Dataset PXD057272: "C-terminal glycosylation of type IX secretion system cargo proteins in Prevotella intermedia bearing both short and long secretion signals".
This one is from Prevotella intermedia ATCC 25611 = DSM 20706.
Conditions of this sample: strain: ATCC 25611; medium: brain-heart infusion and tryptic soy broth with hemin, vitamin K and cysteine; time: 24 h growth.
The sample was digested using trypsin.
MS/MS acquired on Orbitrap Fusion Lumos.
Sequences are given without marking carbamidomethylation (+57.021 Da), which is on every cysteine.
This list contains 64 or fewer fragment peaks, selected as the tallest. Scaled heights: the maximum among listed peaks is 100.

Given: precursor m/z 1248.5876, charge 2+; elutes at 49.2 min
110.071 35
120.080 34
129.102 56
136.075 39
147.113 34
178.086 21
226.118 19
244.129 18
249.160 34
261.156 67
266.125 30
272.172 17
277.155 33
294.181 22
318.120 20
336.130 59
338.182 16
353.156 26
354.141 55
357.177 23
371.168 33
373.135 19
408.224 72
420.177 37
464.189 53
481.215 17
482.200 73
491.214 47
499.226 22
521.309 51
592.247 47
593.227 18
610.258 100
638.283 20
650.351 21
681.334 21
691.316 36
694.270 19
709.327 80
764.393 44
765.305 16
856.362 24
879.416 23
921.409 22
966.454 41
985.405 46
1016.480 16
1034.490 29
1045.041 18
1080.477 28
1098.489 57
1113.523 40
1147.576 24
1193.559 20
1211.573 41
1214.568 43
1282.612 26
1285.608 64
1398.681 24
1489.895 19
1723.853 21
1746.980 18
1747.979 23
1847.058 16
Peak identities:
  147.113 y1
  261.156 y2
  408.224 y3
  521.309 y4
  650.351 y5
  764.393 y6
  879.416 y7
  966.454 y8
  1113.523 y9
  1214.568 y10
  1285.608 y11
  1398.681 y12
  354.141 b3
  482.200 b4
  610.258 b5
  709.327 b6
  856.362 b7
  985.405 b8
  1098.489 b9
  1211.573 b10
  1282.612 b11
  129.102 y1-H2O
  244.129 y2-NH3
  1723.853 y15-CH4SO
  336.130 b3-H2O
  464.189 b4-H2O
  592.247 b5-H2O
  593.227 b5-NH3
  691.316 b6-H2O
  921.409 b8-CH4SO
  1034.490 b9-CH4SO
  1080.477 b9-H2O
  1147.576 b10-CH4SO
  1193.559 b10-H2O
  681.334 a6
  266.125 HQ internal
  353.156 SHQ internal
  357.177 NEL internal
  481.215 SHQQ internal
  110.071 imm. H
  120.080 imm. F
Candidates, best first:
1. ESHQQVM(+15.99)ELIATFSDNELFNK - very strong
Chemical formula: C108H166N28O38S
Mass error: -1.3 ppm
Matched intensity: 75%
Bond coverage: 18 of 20
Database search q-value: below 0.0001
Order taken from the database: E1-H3